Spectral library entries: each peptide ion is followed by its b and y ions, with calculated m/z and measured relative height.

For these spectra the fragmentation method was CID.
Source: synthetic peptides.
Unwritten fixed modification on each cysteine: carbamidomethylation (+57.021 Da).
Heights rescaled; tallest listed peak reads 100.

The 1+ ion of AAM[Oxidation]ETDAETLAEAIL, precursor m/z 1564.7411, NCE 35
445.266	1	y_4
520.207	1	b_5
629.387	1	y_6
635.234	1	b_6
706.271	1	b_7
730.435	1	y_7
835.314	3	b_8
859.477	1	y_8
930.514	1	y_9
936.362	3	b_9
1045.541	1	y_10
1049.446	14	b_10
1120.483	12	b_11
1146.589	1	y_11
1249.525	20	b_12
1275.631	1	y_12
1320.562	50	b_13
1422.667	1	y_13
1433.646	100	b_14
1493.704	1	y_14

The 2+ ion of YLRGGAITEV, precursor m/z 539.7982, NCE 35
247.129	5	y_2
274.153	1	b_5^2
277.155	2	b_2
348.177	16	y_3
366.214	2	b_7^2
401.725	1	y_8^2
416.737	7	b_8^2
433.256	4	b_3
458.267	9	y_9^2
461.261	3	y_4
481.259	100	b_9^2
490.277	4	b_4
532.298	1	y_5
547.299	1	b_5
589.319	1	y_6
618.336	6	b_6
646.341	2	y_7
731.420	50	b_7
802.442	6	y_8
832.468	33	b_8
915.526	1	y_9
961.510	12	b_9

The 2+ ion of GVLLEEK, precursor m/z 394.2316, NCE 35
147.113	1	y_1
157.097	28	b_2
270.181	18	b_3
276.155	4	y_2
316.187	26	y_5^2
365.721	1	y_6^2
383.265	9	b_4
405.198	12	y_3
512.308	3	b_5
518.282	41	y_4
631.366	100	y_5
641.350	2	b_6
730.435	1	y_6

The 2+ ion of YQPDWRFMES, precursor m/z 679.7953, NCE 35
235.092	1	y_2
292.129	33	b_2
335.155	1	y_5^2
366.133	1	y_3
389.182	1	b_3
428.195	1	y_6^2
485.708	1	y_7^2
497.233	1	b_7^2
504.209	2	b_4
513.201	2	y_4
534.234	35	y_8^2
562.753	2	b_8^2
598.264	3	y_9^2
627.274	22	b_9^2
669.302	3	y_5
690.288	1	b_5
846.389	2	b_6
855.382	7	y_6
970.409	1	y_7
993.458	1	b_7
1067.462	100	y_8
1124.498	3	b_8

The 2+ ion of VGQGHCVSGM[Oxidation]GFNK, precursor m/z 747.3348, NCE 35
261.156	4	y_2
285.156	1	b_3
342.177	1	b_4
378.671	1	y_7^2
408.224	2	y_3
413.187	1	b_8^2
428.205	1	y_8^2
441.698	1	b_9^2
465.246	8	y_4
479.236	10	b_5
508.220	1	y_9^2
515.216	2	b_10^2
543.726	2	b_11^2
576.750	7	y_10^2
605.261	12	y_11^2
612.281	2	y_5
617.261	3	b_12^2
639.267	11	b_6
669.290	14	y_12^2
669.302	14	y_6
674.282	12	b_13^2
697.801	21	y_13^2
738.335	100	b_7
756.334	10	y_7
825.367	9	b_8
855.403	10	y_8
882.389	3	b_9
1015.434	21	y_9
1029.424	8	b_10
1086.446	2	b_11
1152.492	5	y_10
1209.514	8	y_11
1233.514	8	b_12
1347.557	4	b_13

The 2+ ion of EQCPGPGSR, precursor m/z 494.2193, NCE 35
175.119	14	y_1
237.127	1	y_5^2
258.108	8	b_2
262.151	4	y_2
285.653	1	y_6^2
319.172	5	y_3
365.669	27	y_7^2
416.225	74	y_4
418.139	25	b_3
473.247	42	y_5
515.192	9	b_4
570.299	100	y_6
669.266	3	b_6
730.330	10	y_7
813.320	6	b_8
858.389	7	y_8